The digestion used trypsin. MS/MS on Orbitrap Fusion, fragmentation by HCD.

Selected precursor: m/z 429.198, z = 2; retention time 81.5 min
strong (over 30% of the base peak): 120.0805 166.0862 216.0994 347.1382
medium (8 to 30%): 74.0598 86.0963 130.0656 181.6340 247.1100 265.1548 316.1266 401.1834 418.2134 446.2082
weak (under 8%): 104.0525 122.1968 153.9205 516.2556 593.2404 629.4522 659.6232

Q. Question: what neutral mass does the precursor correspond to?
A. 856.381 Da, calculated as (m/z − 1.00728) × 2.

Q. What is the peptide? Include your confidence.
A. TNMVM[+15.9949]VF
How sure: 99%

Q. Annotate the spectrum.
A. {"166.0862": "y1", "265.1548": "y2", "216.0994": "b2", "347.1382": "b3", "446.2082": "b4", "593.2404": "b5", "74.0598": "a1", "418.2134": "a4", "247.1100": "int(VM[+15.9949])", "104.0525": "immonium M", "120.0805": "immonium F"}

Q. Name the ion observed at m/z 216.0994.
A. The peak at m/z 216.0994 is the ion b2, which here means the first 2 residues (TN), charge 1+.

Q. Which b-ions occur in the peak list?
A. b2, b3, b4 and b5.

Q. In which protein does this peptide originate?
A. S-adenosylmethionine synthase 3 (METK3, Q9SJL8), residues 48 to 54 (other genes whose proteins hold it: 5).